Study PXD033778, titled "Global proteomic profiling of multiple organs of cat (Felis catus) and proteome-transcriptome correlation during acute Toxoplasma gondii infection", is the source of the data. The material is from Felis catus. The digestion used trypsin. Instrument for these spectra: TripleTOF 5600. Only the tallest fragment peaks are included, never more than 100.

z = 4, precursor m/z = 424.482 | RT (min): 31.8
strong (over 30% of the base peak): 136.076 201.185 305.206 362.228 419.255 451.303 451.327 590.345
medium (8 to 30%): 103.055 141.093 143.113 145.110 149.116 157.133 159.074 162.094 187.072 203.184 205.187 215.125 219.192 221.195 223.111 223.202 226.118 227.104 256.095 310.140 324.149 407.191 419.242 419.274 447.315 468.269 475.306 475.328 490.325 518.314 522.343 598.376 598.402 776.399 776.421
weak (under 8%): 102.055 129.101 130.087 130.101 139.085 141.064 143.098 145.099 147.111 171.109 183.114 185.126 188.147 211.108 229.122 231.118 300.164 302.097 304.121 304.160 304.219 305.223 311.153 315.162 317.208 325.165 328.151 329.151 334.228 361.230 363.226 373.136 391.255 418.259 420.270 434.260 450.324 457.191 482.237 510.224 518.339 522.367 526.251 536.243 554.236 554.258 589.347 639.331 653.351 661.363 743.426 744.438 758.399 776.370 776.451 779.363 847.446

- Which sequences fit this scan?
  [iTRAQ8plex]-GLDADASYFK[iTRAQ8plex] (near certain, 98%)

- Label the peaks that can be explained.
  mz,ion
136.08,immonium Y
362.23,b1
451.33,y1
590.35,b3
598.38,y2
447.32,a2
475.31,b2
776.40,b5
302.10,int(DAD)
847.45,b6
744.44,y3-NH3
758.40,b5-H2O

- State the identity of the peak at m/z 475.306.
  That's b2 at m/z 475.306, in other words the first 2 residues (GL), charge 1+.

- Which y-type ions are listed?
  y1 and y2.